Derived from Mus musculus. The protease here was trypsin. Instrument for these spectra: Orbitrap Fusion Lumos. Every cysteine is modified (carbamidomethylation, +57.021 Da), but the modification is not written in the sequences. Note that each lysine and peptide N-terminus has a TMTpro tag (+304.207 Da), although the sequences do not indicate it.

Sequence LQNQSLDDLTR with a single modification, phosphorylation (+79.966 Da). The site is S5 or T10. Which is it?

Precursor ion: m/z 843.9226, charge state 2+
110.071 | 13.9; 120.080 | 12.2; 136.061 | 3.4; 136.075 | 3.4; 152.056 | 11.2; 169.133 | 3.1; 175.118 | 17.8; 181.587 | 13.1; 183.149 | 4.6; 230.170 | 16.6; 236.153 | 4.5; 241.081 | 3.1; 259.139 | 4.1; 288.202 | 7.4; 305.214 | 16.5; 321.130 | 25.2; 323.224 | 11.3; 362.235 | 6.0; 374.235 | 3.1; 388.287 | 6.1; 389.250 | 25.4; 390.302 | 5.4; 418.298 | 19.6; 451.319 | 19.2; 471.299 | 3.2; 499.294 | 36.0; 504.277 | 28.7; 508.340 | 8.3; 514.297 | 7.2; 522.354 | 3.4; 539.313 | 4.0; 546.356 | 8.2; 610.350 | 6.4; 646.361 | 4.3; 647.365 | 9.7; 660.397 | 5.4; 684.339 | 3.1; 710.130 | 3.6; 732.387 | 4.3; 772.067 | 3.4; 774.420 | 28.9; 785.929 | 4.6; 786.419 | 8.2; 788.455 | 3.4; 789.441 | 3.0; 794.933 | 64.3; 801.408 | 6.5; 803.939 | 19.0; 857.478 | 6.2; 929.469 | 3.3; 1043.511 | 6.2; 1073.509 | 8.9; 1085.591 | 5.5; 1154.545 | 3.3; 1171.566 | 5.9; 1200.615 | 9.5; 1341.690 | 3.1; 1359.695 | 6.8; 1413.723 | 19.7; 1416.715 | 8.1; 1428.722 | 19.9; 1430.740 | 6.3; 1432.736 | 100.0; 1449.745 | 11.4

site: S5 | peptide: LQNQS(ph)LDDLTR. The observation of y3 at 389.250, y4 at 504.277 and y6 at 732.387 is consistent with S5 and inconsistent with T10.

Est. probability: 99%
Ions assigned:
175.12 → y1
389.25 → y3
504.28 → y4
732.39 → y6
418.30 → b1
546.36 → b2
660.40 → b3
788.46 → b4
259.14 → y2-NH3
801.41 → y7-H3PO4
929.47 → y8-H3PO4
1043.51 → y9-H3PO4
1171.57 → y10-H3PO4
857.48 → b5-H3PO4
1085.59 → b7-H3PO4
1200.62 → b8-H3PO4
390.30 → a1
794.93 → p-H3PO4^2
305.21 → whole tag